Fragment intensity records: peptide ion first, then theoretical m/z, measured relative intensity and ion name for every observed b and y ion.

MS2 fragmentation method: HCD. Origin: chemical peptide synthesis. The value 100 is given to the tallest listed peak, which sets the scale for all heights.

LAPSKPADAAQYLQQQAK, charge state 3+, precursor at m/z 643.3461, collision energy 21
-----
m=147.113 h=6 = y1
m=185.128 h=28 = b2
m=346.208 h=4 = y3
m=358.208 h=5 = y6++
m=426.235 h=3 = b9++
m=439.740 h=14 = y7++
m=461.753 h=6 = b10++
m=474.267 h=12 = y4
m=503.769 h=11 = y8++
m=525.783 h=17 = b11++
m=602.326 h=28 = y5
m=607.314 h=22 = b12++
m=663.856 h=7 = b13++
m=715.410 h=29 = y6
m=823.928 h=4 = y15++
m=855.944 h=7 = b16++
m=872.455 h=100 = y16++
m=878.473 h=28 = y7
m=907.973 h=6 = y17++
m=922.499 h=8 = b10
m=1006.532 h=7 = y8
m=1050.558 h=8 = b11
-----

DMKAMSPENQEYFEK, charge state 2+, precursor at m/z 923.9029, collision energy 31
-----
m=147.113 h=19 = y1
m=247.075 h=7 = b2
m=276.155 h=18 = y2
m=375.170 h=19 = b3
m=423.224 h=37 = y3
m=446.207 h=100 = b4
m=577.247 h=29 = b5
m=586.287 h=27 = y4
m=664.279 h=20 = b6
m=715.330 h=19 = y5
m=800.869 h=24 = y13++
m=866.389 h=7 = y14++
m=957.431 h=19 = y7
m=1086.474 h=5 = y8
m=1183.527 h=88 = y9
m=1270.559 h=63 = y10
m=1401.599 h=37 = y11
m=1472.636 h=33 = y12
-----

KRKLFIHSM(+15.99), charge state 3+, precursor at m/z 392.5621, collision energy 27
-----
m=166.053 h=55 = y1
m=253.085 h=32 = y2
m=462.301 h=100 = b7++
m=503.228 h=17 = y4
m=505.817 h=18 = b8++
m=650.297 h=17 = y5
-----

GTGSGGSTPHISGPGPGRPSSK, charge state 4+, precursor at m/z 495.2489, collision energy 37
-----
m=147.113 h=87 = y1
m=159.076 h=82 = b2
m=216.098 h=17 = b3
m=234.145 h=18 = y2
m=364.706 h=54 = y7++
m=418.230 h=21 = y4
m=426.230 h=24 = y13+++
m=441.743 h=63 = y9++
m=458.581 h=53 = y14+++
m=470.254 h=41 = y10++
m=492.264 h=14 = y15+++
m=513.770 h=47 = y11++
m=521.274 h=9 = y16+++
m=540.281 h=29 = y17+++
m=559.289 h=30 = y18+++
m=570.312 h=30 = y12++
m=588.299 h=18 = y19+++
m=631.352 h=15 = y6
m=638.841 h=44 = y13++
m=687.368 h=100 = y14++
m=728.405 h=64 = y7
m=737.892 h=12 = y15++
m=785.426 h=52 = y8
m=809.918 h=22 = y17++
m=838.429 h=55 = y18++
m=882.479 h=30 = y9
m=939.501 h=41 = y10
m=1026.533 h=76 = y11
m=1139.617 h=27 = y12
-----

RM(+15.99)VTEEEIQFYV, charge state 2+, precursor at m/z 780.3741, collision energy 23
-----
m=281.150 h=53 = y2
m=403.212 h=2 = b3
m=428.218 h=16 = y3
m=446.197 h=11 = b7++
m=502.740 h=44 = b8++
m=504.260 h=3 = b4
m=556.277 h=11 = y4
m=566.769 h=76 = b9++
m=633.302 h=5 = b5
m=640.303 h=100 = b10++
m=721.835 h=21 = b11++
m=762.345 h=8 = b6
m=891.388 h=39 = b7
m=1004.472 h=50 = b8
m=1132.530 h=88 = b9
m=1279.599 h=81 = b10
-----

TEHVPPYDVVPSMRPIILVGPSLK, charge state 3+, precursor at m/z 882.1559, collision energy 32
-----
m=147.113 h=3 = y1
m=260.197 h=3 = y2
m=347.229 h=1 = y3
m=368.156 h=100 = b3
m=444.282 h=6 = y4
m=467.225 h=27 = b4
m=470.214 h=1 = b8++
m=501.303 h=14 = y5
m=564.278 h=1 = b5
m=600.372 h=4 = y6
m=713.456 h=2 = y7
m=754.455 h=5 = y14++
m=803.989 h=1 = y15++
m=826.540 h=1 = y8
m=853.523 h=5 = y16++
m=911.037 h=2 = y17++
m=992.569 h=2 = y18++
m=1023.048 h=1 = b18++
m=1036.677 h=2 = y10
m=1038.489 h=1 = b9
m=1041.095 h=13 = y19++
m=1089.621 h=79 = y20++
m=1137.557 h=1 = b10
m=1139.156 h=2 = y21++
m=1192.778 h=1 = y11
m=1410.850 h=1 = y13
m=1507.903 h=16 = y14
m=1606.971 h=3 = y15
m=1706.040 h=2 = y16
m=1984.130 h=1 = y18
-----

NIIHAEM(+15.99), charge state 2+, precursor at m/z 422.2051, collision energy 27
-----
m=166.053 h=45 = y1
m=228.134 h=24 = b2
m=295.096 h=4 = y2
m=365.184 h=6 = y6++
m=366.133 h=19 = y3
m=478.277 h=4 = b4
m=503.192 h=25 = y4
m=549.314 h=6 = b5
m=616.276 h=100 = y5
m=678.357 h=5 = b6
m=729.360 h=9 = y6
-----

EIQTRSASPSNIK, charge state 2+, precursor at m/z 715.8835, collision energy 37
-----
m=147.113 h=22 = y1
m=243.134 h=3 = b2
m=260.197 h=10 = y2
m=371.193 h=1 = b3
m=374.240 h=3 = y3
m=558.325 h=8 = y5
m=586.289 h=1 = b11++
m=594.820 h=1 = y11++
m=628.341 h=4 = b5
m=642.831 h=1 = b12++
m=645.357 h=3 = y6
m=651.362 h=3 = y12++
m=715.373 h=100 = b6
m=786.410 h=7 = b7
m=873.442 h=27 = b8
m=1057.527 h=14 = b10
m=1060.575 h=3 = y10
m=1171.570 h=43 = b11
m=1188.633 h=3 = y11
m=1284.654 h=4 = b12
m=1301.717 h=1 = y12
-----